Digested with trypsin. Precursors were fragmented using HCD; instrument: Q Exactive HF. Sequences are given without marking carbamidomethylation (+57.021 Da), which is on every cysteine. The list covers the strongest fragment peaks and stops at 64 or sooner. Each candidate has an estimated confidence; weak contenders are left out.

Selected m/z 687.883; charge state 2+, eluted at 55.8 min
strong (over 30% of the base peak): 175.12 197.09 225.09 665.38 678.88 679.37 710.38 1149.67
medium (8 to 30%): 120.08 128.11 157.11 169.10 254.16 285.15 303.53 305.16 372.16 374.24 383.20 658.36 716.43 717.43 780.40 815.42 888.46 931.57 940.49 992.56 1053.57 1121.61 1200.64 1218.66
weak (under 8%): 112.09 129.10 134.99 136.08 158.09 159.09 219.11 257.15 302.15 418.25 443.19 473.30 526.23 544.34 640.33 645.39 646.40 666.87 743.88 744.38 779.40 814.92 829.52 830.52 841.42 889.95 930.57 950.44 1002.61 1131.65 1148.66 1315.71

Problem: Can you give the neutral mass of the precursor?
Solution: 1373.751 Da, obtained as 2 × (m/z − 1.00728).

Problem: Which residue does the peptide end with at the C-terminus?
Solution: R (arginine).

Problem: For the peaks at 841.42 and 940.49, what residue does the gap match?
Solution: The spacing comes out at 99.07. That corresponds to valine (V), residue mass 99.07.

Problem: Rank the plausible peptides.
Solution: RPELVDMVIFR 99%

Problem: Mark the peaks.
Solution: [(112.09, "immonium R-NH3"), (120.08, "immonium F"), (157.11, "y1-H2O"), (158.09, "y1-NH3"), (175.12, "y1"), (254.16, "b2"), (305.16, "y2-NH3"), (383.20, "b3"), (418.25, "y3-NH3"), (665.38, "y5"), (678.88, "parent-H2O^2"), (679.37, "parent-NH3^2"), (710.38, "b6"), (780.40, "y6"), (841.42, "b7"), (940.49, "b8"), (992.56, "y8"), (1053.57, "b9"), (1121.61, "y9"), (1200.64, "b10"), (1218.66, "y10")]

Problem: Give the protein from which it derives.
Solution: Isocitrate dehydrogenase [NADP] (DFP98_10618, A0A3D9KCM5, Cohnella phaseoli), residues 142 to 152 (not unique: other genes encoding it, 1).